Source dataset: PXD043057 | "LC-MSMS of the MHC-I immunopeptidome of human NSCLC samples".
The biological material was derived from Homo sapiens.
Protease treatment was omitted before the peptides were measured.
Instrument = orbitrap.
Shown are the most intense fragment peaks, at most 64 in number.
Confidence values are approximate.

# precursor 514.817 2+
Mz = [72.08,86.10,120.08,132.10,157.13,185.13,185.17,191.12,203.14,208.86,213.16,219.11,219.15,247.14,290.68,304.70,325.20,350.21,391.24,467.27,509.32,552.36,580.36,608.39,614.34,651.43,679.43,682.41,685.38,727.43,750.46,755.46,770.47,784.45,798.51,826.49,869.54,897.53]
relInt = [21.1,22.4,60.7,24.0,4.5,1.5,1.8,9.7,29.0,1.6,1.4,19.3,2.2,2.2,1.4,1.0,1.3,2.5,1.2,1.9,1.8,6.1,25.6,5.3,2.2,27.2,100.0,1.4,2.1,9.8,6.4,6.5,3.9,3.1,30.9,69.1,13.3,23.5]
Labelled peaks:
132.10 y1
203.14 y2
350.21 y3
325.20 b3
467.27 b5
580.36 b6
290.68 b6^2
679.43 b7
826.49 b8
897.53 b9
185.13 y2-18
552.36 a6
651.43 a7
869.54 a9
185.17 LV-28 internal
191.12 FA-28 internal
213.16 LV internal
219.11 FA internal
219.15 VF-28 internal
247.14 VF internal
509.32 PRAAL internal
608.39 PRAALV internal
72.08 immonium V
86.10 immonium L/I
120.08 immonium F
Possible identities:
1) APRAALVFAL (prob. 99%)
Modified residues: none
Monoisotopic mass: 1027.6179 Da
Explained intensity: 86%
Order not shown by the fragments: A1-R3